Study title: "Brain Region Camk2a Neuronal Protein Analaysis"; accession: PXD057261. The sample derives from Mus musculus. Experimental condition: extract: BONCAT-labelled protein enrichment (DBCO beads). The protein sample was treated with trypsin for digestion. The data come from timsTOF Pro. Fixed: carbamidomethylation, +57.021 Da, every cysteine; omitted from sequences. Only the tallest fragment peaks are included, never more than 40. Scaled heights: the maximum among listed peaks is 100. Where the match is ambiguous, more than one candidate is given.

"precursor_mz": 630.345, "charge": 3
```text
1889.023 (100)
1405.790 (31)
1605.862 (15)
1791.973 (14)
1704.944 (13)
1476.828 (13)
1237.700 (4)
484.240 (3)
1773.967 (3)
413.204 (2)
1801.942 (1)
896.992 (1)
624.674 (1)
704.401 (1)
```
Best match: PSVEAPAPPRPTATQLTR [good, 90%]
Modifications: none
Theoretical neutral mass: 1888.0167 Da
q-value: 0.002
From protein: Mitochondrial glutamate carrier 1 (Slc25a22, Q9D6M3)
Order not shown by the fragments: P6-A7, P8-R18
Assignments:
| m/z | ion |
|---|---|
| 413.204 | b4 |
| 484.240 | b5 |
| 624.674 | precursor-NH3^3+ |
| 1237.700 | y11 |
| 1405.790 | y13 |
| 1476.828 | y14 |
| 1605.862 | y15 |
| 1704.944 | y16 |
| 1773.967 | y17-H2O |
| 1791.973 | y17 |
| 1889.023 | precursor |